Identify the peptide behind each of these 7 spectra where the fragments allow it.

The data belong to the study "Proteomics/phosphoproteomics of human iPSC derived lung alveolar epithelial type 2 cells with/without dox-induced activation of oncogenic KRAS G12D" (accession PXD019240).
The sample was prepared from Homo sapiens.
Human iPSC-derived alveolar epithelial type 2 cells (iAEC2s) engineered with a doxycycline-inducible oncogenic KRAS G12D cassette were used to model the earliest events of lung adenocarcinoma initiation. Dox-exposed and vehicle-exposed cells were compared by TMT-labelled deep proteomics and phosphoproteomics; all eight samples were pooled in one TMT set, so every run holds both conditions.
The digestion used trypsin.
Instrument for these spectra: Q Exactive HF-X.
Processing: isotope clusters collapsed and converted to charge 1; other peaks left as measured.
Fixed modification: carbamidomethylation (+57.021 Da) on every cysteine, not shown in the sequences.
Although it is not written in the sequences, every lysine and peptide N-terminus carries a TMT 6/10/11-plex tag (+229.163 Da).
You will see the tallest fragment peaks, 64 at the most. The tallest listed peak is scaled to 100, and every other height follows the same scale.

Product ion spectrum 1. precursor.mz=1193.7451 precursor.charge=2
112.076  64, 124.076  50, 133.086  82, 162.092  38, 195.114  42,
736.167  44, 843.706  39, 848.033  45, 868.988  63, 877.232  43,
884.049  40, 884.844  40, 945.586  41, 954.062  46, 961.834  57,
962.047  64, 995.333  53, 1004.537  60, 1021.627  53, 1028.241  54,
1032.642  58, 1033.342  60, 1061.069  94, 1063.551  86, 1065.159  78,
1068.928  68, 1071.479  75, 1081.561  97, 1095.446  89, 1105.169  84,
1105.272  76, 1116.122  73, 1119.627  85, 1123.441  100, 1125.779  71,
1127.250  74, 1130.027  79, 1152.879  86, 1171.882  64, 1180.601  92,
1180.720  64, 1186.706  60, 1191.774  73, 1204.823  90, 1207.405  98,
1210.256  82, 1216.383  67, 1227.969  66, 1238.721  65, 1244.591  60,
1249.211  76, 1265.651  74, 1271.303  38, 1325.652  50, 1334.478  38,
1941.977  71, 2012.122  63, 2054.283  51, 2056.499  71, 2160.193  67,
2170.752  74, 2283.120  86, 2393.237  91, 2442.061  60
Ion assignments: no assignments
Top hit: unknown

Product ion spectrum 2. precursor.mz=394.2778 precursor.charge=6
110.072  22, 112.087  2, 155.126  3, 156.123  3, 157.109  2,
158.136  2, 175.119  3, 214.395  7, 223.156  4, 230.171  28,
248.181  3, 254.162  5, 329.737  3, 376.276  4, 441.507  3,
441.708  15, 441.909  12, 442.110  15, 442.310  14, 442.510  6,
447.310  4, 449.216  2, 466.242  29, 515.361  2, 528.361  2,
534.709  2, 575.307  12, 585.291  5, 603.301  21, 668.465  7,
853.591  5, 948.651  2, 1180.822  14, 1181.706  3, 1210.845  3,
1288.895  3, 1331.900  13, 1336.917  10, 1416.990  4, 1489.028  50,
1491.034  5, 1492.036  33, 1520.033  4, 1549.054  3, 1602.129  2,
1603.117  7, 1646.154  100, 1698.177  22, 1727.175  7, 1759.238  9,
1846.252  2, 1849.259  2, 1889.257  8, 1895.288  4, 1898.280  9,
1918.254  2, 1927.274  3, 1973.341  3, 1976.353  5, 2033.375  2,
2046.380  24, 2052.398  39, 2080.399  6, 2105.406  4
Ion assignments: no assignments
Top hit: not identified

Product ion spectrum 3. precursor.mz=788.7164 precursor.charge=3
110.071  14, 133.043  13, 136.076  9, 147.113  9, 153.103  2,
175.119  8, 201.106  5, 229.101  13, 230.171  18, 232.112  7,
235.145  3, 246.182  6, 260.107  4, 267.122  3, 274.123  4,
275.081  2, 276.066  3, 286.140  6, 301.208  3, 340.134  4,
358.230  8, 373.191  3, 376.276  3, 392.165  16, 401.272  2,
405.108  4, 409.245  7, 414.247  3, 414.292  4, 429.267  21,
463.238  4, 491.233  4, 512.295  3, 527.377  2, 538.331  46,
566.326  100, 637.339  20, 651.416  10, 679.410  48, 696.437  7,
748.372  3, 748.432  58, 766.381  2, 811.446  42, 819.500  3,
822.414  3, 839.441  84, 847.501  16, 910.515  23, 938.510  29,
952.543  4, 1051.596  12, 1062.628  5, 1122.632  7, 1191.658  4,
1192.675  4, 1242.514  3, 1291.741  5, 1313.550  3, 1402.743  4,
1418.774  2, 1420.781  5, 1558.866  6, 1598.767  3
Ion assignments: no assignments
Top hit: unidentified

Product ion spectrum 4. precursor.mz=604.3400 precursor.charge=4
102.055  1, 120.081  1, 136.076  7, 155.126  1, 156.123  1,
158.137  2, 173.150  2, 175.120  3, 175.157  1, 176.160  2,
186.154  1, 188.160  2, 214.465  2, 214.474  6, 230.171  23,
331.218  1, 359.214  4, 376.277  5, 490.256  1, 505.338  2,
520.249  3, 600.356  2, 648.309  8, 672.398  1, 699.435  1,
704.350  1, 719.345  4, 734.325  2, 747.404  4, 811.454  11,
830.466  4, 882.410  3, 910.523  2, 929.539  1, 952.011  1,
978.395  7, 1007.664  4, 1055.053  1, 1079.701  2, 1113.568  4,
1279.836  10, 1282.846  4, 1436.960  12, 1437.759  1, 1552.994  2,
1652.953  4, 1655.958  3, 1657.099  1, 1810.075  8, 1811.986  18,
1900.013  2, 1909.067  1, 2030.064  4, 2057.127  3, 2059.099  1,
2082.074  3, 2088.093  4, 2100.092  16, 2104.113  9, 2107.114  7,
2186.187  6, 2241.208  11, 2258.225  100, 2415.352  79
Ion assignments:
376.277 → y1
1079.701 → y5
1436.960 → y6
1810.075 → y9
359.214 → b1
490.256 → b2
734.325 → b4
978.395 → b6
331.218 → a1
102.055 → immonium E
120.081 → immonium F
230.171 → tag ion
Top hit: EMDEEDKAFKQK
Reliability: fairly confident
Calculated mass: 2413.3334 Da
Error: -1.1 ppm
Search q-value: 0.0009

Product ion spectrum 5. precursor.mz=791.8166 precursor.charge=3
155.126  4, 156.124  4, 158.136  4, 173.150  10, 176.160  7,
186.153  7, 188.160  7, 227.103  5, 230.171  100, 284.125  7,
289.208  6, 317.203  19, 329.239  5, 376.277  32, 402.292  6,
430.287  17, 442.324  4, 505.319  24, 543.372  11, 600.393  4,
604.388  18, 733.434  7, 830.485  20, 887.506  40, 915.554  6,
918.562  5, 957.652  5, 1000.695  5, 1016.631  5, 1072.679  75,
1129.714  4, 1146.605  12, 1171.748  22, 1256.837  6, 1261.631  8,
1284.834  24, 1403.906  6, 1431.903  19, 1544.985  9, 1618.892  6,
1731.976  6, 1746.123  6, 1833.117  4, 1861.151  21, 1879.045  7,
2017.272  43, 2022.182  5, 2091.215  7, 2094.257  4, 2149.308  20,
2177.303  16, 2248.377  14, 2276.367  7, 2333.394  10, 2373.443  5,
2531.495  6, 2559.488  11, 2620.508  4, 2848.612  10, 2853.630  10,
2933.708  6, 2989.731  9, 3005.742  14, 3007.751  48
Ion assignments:
376.277 → y1
505.319 → y2
733.434 → y4
329.239 → b1
442.324 → b2
2373.443 → precursor
230.171 → tag ion
Top hit: VIIWNTKDVILDEK
Reliability: fairly confident
Calculated mass: 2372.4288 Da
Error: -0.3 ppm
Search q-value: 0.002

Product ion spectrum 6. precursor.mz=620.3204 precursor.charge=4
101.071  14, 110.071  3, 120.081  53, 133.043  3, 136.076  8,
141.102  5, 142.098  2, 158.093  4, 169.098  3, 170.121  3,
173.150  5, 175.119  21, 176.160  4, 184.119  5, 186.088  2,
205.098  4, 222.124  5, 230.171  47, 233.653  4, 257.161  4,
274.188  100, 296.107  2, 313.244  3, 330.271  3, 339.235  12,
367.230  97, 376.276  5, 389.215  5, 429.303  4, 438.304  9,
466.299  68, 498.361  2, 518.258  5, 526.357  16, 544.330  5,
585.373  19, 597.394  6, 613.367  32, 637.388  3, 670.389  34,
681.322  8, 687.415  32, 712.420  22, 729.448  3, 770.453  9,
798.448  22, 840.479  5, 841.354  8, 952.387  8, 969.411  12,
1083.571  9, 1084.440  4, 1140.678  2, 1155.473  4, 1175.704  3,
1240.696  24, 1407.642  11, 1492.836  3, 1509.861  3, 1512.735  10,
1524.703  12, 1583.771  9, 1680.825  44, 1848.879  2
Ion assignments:
175.119 → y1
274.188 → y2
389.215 → y3
518.258 → y4
681.322 → y5
841.354 → y6
969.411 → y7
1084.440 → y8
1155.473 → y9
1512.735 → y10
1583.771 → y11
1680.825 → y12
367.230 → b1
184.119 → b1^2
466.299 → b2
233.653 → b2^2
613.367 → b3
670.389 → b4
798.448 → b5
1509.861 → b10
158.093 → y1-17
257.161 → y2-17
952.387 → y7-17
1848.879 → y14-17
1492.836 → b10-17
339.235 → a1
438.304 → a2
585.373 → a3
770.453 → a5
141.102 → int(PA-28)
169.098 → int(PA)
186.088 → int(GQ)
205.098 → int(FG)
429.303 → int(AK)
526.357 → int(PAK)
544.330 → int(KAD)
597.394 → int(PAKA)
712.420 → int(PAKAD)
840.479 → int(PAKADQ)
101.071 → immonium Q
110.071 → immonium H
120.081 → immonium F
133.043 → immonium C(cam)
136.076 → immonium Y
230.171 → tag ion
Top hit: HVFGQPAKADQCYEDVR
Reliability: confident
Calculated mass: 2477.2527 Da
Error: -0.1 ppm
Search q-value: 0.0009

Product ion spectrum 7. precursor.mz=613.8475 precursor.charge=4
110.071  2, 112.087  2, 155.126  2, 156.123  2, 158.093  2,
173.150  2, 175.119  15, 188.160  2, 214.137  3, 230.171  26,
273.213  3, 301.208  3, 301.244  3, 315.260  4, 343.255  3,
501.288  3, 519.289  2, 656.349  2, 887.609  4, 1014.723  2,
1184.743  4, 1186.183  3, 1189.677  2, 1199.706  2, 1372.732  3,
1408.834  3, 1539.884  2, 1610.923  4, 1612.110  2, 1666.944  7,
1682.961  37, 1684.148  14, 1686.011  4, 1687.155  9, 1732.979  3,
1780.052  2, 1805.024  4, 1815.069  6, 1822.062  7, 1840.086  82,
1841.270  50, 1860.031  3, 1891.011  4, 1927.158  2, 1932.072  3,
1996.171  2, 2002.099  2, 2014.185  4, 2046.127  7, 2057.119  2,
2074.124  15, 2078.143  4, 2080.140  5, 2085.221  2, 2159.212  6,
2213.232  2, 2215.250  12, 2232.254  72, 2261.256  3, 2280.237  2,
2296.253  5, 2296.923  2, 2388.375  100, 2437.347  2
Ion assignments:
175.119 → y1
1189.677 → y8
1805.024 → y11
343.255 → b1
158.093 → y1-17
2046.127 → y14-64
1199.706 → b7-64
1686.011 → b9-64
1732.979 → b9-17
1927.158 → b11-64
2014.185 → b12-64
2085.221 → b13-64
315.260 → a1
112.087 → immonium R-17
230.171 → tag ion
Top hit: ISAM[+15.9949]KEEKEQLSAER
Reliability: fairly confident
Calculated mass: 2451.3612 Da
Error: -0.1 ppm
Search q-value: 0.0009